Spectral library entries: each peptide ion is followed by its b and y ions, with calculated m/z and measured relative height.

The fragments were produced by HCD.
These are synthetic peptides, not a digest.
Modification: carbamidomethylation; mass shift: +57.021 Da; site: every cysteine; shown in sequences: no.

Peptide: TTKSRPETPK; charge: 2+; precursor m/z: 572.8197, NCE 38
147.113 62 y1+
244.166 100 y2+
800.426 64 b7+
814.442 43 y7+
901.474 43 b8+
942.537 62 y8+

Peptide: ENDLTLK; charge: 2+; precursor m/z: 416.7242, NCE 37
147.113 100 y1+
244.093 1 b2+
260.197 52 y2+
359.120 1 b3+
361.245 57 y3+
474.329 14 y4+
589.356 13 y5+
703.398 3 y6+

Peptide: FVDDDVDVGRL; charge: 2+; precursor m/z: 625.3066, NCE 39
132.102 1 y1+
247.144 22 b2+
288.203 3 y2+
345.224 19 y3+
362.171 5 b3+
444.293 100 y4+
477.198 2 b4+
559.320 29 y5+
592.225 1 b5+
658.388 42 y6+
773.415 28 y7+
888.442 25 y8+
1003.469 75 y9+
1102.537 10 y10+

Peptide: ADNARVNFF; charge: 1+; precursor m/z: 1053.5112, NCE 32
301.114 9 b3+
372.151 10 b4+
528.253 17 b5+
867.447 100 y7+
888.432 6 b8+

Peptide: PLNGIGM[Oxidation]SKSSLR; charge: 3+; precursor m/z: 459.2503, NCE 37
175.119 53 y1+
211.144 34 b2+
288.203 9 y2+
295.685 3 y5++
325.187 10 b3+
339.201 8 y6++
375.235 26 y3+
382.208 7 b4+
412.718 10 y7++
441.229 40 y8++
462.267 100 y4+
497.771 6 y9++
526.282 24 y10++
552.314 3 b6+
583.303 14 y11++
590.362 37 y5+
639.845 3 y12++
677.394 86 y6+
824.429 8 y7+
881.451 53 y8+
1051.556 3 y10+

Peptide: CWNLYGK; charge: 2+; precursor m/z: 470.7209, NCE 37
147.113 42 y1+
204.134 100 y2+
347.117 23 b2+
367.198 81 y3+
461.160 31 b3+
480.282 20 y4+
574.244 6 b4+
594.325 34 y5+
780.404 8 y6+

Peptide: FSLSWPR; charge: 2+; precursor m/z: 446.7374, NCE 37
175.119 20 y1+
235.108 19 b2+
272.172 41 y2+
458.251 24 y3+
545.283 100 y4+
658.367 74 y5+
745.399 85 y6+

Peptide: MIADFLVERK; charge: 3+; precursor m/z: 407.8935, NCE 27
147.113 9 y1+
152.111 1 y2++
245.132 14 b2+
266.166 5 y4++
303.214 13 y2+
316.169 2 b3+
322.708 5 y5++
396.242 51 y6++
431.196 5 b4+
432.257 36 y3+
453.756 20 y7++
489.274 100 y8++
531.325 84 y4+
545.816 46 y9++
578.264 3 b5+
644.409 42 y5+
691.348 2 b6+
791.477 21 y6+
906.504 23 y7+
977.541 10 y8+

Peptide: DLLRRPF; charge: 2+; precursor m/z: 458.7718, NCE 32
166.086 7 y1+
229.118 15 b2+
263.139 15 y2+
288.174 1 y4++
342.202 1 b3+
344.716 3 y5++
376.232 2 b6++
401.258 100 y6++
419.240 8 y3+
498.303 3 b4+
575.341 1 y4+
654.405 3 b5+